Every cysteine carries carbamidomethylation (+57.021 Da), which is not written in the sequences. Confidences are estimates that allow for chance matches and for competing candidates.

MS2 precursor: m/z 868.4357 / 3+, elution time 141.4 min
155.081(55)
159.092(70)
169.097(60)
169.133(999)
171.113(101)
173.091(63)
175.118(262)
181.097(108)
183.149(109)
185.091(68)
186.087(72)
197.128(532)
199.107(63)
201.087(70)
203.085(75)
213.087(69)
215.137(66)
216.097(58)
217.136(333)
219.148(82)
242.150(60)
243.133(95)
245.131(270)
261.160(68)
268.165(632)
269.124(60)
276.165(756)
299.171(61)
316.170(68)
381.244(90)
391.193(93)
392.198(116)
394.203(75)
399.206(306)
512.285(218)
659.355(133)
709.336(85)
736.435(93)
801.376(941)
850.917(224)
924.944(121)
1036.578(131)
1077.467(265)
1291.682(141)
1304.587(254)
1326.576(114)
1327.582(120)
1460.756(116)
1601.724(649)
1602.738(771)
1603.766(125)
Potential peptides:
1) LMPVAMLFVPSIGGISHDFAEDTR (strong)
Modified residues: none | Chemical formula: C117H183N29O34S2 | Monoisotopic mass: 2602.2924 Da | Matched intensity: 79% | Bonds covered: 10 of 23 | Protein match: Amidase, hydantoinase/carbamoylase family (SPO3304, Q5LNA8) | Observed mass: 2602.285 Da
Peaks accounted for: 175.12 y1+, 276.17 y2+, 391.19 y3+, 1077.47 y9+, 1304.59 y12+, 709.34 y13++, 1601.72 y15+, 801.38 y15++, 850.92 y16++, 245.13 b2+, 512.29 b5+, 217.14 a2+, 169.13 int. PV-CO, 171.11 int. VA, 173.09 int. AE-CO, 185.09 int. PS, 197.13 int. PV, 201.09 int. AE, 203.09 int. AM, 261.16 int. LF, 268.17 int. PVA, 316.17 int. AML, 392.20 int. MLF, 399.21 int. MPVA, 659.36 int. PVAMLF, 1602.74 y15+ M+1

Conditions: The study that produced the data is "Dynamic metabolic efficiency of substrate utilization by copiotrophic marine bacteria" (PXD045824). Organisms in this study: Alteromonas macleodii and Ruegeria pomeroyi DSS-3. Digestion was done with trypsin. The spectra were recorded on Orbitrap Fusion.